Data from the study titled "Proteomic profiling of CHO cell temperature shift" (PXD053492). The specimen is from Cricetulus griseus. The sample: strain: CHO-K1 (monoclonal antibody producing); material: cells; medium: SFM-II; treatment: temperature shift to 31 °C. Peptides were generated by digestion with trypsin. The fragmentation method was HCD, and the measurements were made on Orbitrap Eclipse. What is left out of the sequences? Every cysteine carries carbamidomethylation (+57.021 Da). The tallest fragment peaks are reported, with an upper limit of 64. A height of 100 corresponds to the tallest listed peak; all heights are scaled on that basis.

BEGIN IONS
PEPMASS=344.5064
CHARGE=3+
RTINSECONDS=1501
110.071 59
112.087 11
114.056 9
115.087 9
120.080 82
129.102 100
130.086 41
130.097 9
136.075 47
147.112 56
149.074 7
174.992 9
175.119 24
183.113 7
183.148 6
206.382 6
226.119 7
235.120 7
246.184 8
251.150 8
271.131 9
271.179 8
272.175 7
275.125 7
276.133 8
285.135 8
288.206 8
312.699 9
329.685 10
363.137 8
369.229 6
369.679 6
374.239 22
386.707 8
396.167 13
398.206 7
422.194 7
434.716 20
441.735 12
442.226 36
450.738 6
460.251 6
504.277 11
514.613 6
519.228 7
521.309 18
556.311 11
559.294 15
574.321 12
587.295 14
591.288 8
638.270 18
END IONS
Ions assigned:
147.112 y1
246.184 y2
374.239 y4
521.309 y5
329.685 y6^2
386.707 y7^2
450.738 y8^2
129.102 y1-H2O
130.086 y1-NH3
504.277 y5-NH3
442.226 y8-NH3^2
276.133 int. FGA
285.135 int. HF
110.071 H immonium
120.080 F immonium
Candidate peptides:
1. MQNHFGAVK: 99%
Elemental formula: C45H70N14O12S
Calculated mass: 1030.5018 Da
Mass error: -4.3 ppm
Intensity explained: 55%
Bond coverage: 7 of 8
Neutral mass: 1030.497 Da
Order not fixed by the main ion series: G6-A7